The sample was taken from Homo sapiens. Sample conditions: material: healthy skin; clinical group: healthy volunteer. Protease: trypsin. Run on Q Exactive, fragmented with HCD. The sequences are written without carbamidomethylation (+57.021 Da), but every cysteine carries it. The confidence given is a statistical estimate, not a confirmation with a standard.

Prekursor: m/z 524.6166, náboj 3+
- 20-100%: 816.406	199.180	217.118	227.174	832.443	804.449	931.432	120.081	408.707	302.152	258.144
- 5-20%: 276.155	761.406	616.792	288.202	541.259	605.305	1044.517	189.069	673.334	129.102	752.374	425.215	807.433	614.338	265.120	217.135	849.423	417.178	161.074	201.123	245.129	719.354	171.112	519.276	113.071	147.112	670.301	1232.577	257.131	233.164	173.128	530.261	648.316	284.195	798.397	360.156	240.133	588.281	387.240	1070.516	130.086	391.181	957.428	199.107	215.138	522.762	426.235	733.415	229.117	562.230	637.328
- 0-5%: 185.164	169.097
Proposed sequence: ILLGMLDPAEKDEK - 99%
Modifications: none | Precursor error: +0.2 ppm | Share of listed intensity explained: 62% | Specificity: one end was not made by the enzyme
Matched peaks:
816.406,y7
199.180,a2
227.174,b2
931.432,y8
408.707,y7 2+
302.152,LGM internal
258.144,y2-H2O
276.155,y2
616.792,y11 2+
541.259,PAEKD internal
1044.517,y9
189.069,GM internal
673.334,y12 2+
129.102,y1-H2O
217.135,ML-CO internal
417.178,GMLD internal
161.074,GM-CO internal
201.123,LD-CO internal
245.129,ML internal
719.354,y6
171.112,LG internal
519.276,y4
147.112,y1
670.301,PAEKDE internal
1232.577,y11
648.316,y5
284.195,LLG internal
798.397,y7-H2O
360.156,MLD internal
588.281,y10 2+
130.086,y1-NH3
391.181,y3
522.762,y9 2+
426.235,PAEK internal
229.117,LD internal
169.097,PA internal